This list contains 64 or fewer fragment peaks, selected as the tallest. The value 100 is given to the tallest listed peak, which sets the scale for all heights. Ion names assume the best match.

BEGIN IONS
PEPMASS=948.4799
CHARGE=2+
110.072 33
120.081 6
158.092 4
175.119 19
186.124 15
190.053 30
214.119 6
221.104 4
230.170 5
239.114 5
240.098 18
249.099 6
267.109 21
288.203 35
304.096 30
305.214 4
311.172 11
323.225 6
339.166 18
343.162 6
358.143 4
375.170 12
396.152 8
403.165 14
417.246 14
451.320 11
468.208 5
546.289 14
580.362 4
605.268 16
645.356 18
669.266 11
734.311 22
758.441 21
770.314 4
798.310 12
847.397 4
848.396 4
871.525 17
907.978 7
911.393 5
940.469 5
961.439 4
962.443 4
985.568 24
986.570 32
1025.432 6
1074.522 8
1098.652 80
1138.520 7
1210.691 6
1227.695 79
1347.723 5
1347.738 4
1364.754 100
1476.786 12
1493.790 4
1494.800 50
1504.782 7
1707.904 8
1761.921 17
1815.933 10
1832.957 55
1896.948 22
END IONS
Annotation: 110.07 (imm(H)) | 158.09 (y1-NH3) | 175.12 (y1) | 186.12 (int(NV-CO)) | 190.05 (b1) | 214.12 (int(NV)) | 239.11 (int(EH-CO)) | 240.10 (b2-CH4SO) | 249.10 (int(EH-H2O)) | 267.11 (int(EH)) | 288.20 (y2) | 304.10 (b2) | 339.17 (b3-CH4SO) | 343.16 (int(NVE)) | 375.17 (a3) | 396.15 (int(EHE)) | 403.17 (b3) | 417.25 (y3) | 468.21 (b4-CH4SO) | 546.29 (y4) | 605.27 (b5-CH4SO) | 645.36 (y5) | 669.27 (b5) | 734.31 (b6-CH4SO) | 758.44 (y6) | 770.31 (a6) | 798.31 (b6) | 847.40 (b7-CH4SO) | 848.40 (b7-CH4SO M+1) | 871.53 (y7) | 911.39 (b7) | 961.44 (b8-CH4SO) | 962.44 (b8-CH4SO M+1) | 985.57 (y8) | 1025.43 (b8) | 1074.52 (b9-CH4SO) | 1098.65 (y9) | 1138.52 (b9) | 1227.70 (y10) | 1347.72 (y11-NH3) | 1364.75 (y11) | 1493.79 (y12)
Peptide: (ac)-M(ox)NVEHEINLLVEEIR
Confidence in the match: very strong
Bonds covered: 14 of 14
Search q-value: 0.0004
Protein: Costars family protein ABRACL (ABRACL, A0A9F2KVU9)
Location: 1-15
Order not shown by the fragments: none

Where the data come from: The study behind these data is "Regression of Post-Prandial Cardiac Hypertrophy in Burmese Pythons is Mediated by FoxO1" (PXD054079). The material is from Python bivittatus. Recorded for this sample: material: heart ventricle tissue; mixed: pooled feeding timepoints (TMT multiplex). Enzymatic digestion was performed using trypsin. Spectrometer: Q Exactive HF-X. Note that fragments of known charge are reported as if singly charged.